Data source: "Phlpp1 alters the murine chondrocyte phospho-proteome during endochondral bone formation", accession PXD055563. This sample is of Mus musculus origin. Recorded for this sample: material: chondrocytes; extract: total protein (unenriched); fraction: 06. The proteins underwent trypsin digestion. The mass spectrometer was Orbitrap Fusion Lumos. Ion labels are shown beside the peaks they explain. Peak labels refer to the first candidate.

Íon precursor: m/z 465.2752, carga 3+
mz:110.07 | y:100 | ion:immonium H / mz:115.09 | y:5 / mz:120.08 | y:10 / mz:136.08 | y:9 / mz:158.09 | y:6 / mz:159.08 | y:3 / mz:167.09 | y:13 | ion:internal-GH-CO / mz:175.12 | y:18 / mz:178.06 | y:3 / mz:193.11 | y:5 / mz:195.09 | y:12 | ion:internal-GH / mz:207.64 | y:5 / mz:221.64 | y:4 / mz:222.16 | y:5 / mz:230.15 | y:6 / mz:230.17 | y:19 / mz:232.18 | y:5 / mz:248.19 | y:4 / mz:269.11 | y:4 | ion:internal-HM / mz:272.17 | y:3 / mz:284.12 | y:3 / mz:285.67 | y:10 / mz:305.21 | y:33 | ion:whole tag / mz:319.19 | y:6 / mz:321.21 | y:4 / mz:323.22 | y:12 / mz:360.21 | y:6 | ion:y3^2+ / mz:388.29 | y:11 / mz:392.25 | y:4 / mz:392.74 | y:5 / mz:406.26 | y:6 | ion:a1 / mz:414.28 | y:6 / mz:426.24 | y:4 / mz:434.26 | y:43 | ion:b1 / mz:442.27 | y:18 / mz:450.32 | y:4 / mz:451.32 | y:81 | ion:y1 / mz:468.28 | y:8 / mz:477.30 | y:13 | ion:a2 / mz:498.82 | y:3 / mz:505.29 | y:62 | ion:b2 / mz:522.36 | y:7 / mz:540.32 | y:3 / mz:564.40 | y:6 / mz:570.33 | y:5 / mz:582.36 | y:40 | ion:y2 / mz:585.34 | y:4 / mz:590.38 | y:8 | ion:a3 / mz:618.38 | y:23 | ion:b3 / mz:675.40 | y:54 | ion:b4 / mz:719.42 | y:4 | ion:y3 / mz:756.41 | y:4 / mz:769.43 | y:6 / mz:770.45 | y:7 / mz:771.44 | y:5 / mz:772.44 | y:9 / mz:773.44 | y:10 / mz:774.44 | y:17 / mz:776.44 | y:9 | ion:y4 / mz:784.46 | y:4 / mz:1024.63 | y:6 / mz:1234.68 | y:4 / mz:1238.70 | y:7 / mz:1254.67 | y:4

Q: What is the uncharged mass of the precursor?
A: Using (m/z − 1.00728) × 3, the mass is 1392.804 Da.

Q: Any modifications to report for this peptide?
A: Yes, the peptide bears a TMTpro tag on the N-terminus and a TMTpro tag on K7.

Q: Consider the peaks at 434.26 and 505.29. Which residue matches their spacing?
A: Gap of 71.03 observed, consistent with residue mass 71.04 for alanine (A).

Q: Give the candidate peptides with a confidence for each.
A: [TMTpro]-EAIGHMK[TMTpro] (confidence 99%)